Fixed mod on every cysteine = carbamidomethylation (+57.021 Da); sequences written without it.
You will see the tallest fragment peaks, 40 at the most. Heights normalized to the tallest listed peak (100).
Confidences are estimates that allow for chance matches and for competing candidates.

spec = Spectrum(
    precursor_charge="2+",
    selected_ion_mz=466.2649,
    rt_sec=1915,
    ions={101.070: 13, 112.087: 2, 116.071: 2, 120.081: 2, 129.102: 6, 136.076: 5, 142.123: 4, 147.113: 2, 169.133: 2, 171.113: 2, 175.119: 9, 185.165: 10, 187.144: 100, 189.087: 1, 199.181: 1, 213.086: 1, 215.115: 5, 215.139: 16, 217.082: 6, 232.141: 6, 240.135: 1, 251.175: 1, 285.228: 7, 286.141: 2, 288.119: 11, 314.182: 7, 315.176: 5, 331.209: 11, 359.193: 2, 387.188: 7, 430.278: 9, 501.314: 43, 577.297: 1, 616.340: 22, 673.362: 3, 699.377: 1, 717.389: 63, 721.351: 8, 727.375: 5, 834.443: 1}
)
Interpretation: TLTDAVVGR
Confidence in the match: 99%
Other candidates: n/a
Modified residues: none
Monoisotopic mass: 930.5134 Da
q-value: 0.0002
Protein match: Ion-translocating oxidoreductase complex subunit C (nqrA, S6A3L1)
Protein positions: 248-256
Peak annotations:
immonium R-NH3: 112.09
AV internal: 171.11
y1: 175.12
a2: 187.14
TD-CO internal: 189.09
y2-NH3: 215.12
b2: 215.14
TD internal: 217.08
y2: 232.14
DAV internal: 286.14
TDA internal: 288.12
y3-NH3: 314.18
y3: 331.21
TDAV internal: 387.19
y4: 430.28
y5: 501.31
y6: 616.34
y7-H2O: 699.38
y7: 717.39

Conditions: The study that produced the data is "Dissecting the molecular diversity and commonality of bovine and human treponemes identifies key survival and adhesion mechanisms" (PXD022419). Conditions of this sample: organism: Treponema pedis; material: cell pellet. Protease used: trypsin. Recorded on Q Exactive.